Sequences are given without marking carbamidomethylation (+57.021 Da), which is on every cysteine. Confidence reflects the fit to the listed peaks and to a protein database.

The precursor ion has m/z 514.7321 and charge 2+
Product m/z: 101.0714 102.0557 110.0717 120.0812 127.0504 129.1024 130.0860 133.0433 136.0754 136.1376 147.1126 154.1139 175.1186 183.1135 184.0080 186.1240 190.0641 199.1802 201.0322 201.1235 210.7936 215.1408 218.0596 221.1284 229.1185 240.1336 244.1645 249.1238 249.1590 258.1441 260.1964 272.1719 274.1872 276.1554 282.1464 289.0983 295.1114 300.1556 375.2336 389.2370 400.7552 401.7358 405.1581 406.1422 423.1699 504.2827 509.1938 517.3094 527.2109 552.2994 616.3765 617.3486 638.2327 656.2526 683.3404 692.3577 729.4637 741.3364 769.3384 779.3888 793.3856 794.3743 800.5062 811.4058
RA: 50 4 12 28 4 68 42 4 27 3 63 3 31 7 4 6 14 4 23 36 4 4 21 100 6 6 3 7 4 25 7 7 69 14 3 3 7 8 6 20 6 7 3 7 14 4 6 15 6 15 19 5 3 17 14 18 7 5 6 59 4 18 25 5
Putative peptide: GCQMYLEK - confident
PTMs: only the fixed ones | Chemical formula: C43H69N11O14S2 | Precursor error: +2.9 ppm | Matched intensity: 40% | Cleavages seen: 6 of 7 | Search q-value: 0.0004 | From protein: Glutamyl aminopeptidase (ENPEP, Q07075) | Protein positions: 501-508 | Measured neutral mass: 1027.450 Da | Order not shown by the fragments: G1-C2
Interpreted peaks: 101.0714 is imm. Q, 102.0557 is imm. E, 129.1024 is y1-H2O, 130.0860 is y1-NH3, 133.0433 is imm. C(cam), 136.0754 is imm. Y, 147.1126 is y1, 190.0641 is a2, 218.0596 is b2, 258.1441 is y2-H2O, 276.1554 is y2, 389.2370 is y3, 423.1699 is int QMY, 552.2994 is y4, 683.3404 is y5, 793.3856 is y6-H2O, 794.3743 is y6-NH3, 811.4058 is y6

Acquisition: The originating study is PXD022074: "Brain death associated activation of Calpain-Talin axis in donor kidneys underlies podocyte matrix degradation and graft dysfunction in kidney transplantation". Species sampled: Homo sapiens. Recorded for this sample: run type: fraction series; material: kidney cortex biopsy, pooled; fraction: gel slice 06. Digested with trypsin. Measured on Q Exactive HF.